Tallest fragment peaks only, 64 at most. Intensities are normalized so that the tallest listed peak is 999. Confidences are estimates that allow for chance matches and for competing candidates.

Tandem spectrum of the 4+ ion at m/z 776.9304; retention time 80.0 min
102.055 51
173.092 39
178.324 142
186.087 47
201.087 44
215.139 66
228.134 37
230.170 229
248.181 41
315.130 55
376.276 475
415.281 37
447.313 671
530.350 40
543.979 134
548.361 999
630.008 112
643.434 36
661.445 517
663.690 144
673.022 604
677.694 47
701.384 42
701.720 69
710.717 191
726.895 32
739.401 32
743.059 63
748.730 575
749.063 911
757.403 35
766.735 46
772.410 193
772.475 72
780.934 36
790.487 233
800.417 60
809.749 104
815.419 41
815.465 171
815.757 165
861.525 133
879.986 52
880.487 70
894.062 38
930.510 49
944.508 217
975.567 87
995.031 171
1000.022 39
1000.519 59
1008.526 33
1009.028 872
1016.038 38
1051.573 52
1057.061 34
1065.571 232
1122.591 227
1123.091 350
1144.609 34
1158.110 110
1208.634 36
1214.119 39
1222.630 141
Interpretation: (tmt)-IK(tmt)EVTERAEDEEEINAELTAK(tmt)
Certainty: near certain
Modifications: a TMT 6/10/11-plex tag on the N-terminus, a TMT 6/10/11-plex tag on K2 and a TMT 6/10/11-plex tag on K21
Chemical formula: C125[13C]12H229N30[15N]3O47
Calculated monoisotopic mass: 3103.6857 Da
Bonds covered: 12 of 20
Precursor neutral mass: 3103.692 Da
Ion assignments: imm(E) at 102.055; int TA at 173.092; int NA at 186.087; int AE at 201.087; int LT at 215.139; int IN at 228.134; intact tag at 230.170; int NAE at 315.130; y1 at 376.276; b3++ at 415.281; y2 at 447.313; y3-H2O at 530.350; b10+++ at 543.979; y3 at 548.361; b12+++ at 630.008; y4-H2O at 643.434; y4 at 661.445; b13+++ at 673.022; b14+++ at 710.717; b15+++ at 748.730; b15+++ M+1 at 749.063; b16+++ at 772.410; y5-H2O at 772.475; y5 at 790.487; b17+++ at 815.419; b10++ at 815.465; y6 at 861.525; b11++ at 879.986; b11++ M+1 at 880.487; b12++ at 944.508; y7 at 975.567; b13-H2O++ at 1000.022; b13-NH3++ at 1000.519; b13++ at 1009.028; b14-NH3++ at 1057.061; b14++ at 1065.571; b15++ at 1122.591; b15++ M+1 at 1123.091; b16++ at 1158.110; b17-NH3++ at 1214.119; b17++ at 1222.630

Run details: Biological source: Mus musculus. Experimental condition: strain: C57BL/6J; material: quadriceps muscle; extract: TiO2 phosphopeptide enrichment (acetyl-lysine flow-through); sex: male; mixed groups: young, aged, aged + Corylin, pooled reference. enzyme=trypsin. Acquisition instrument: Orbitrap Fusion Lumos.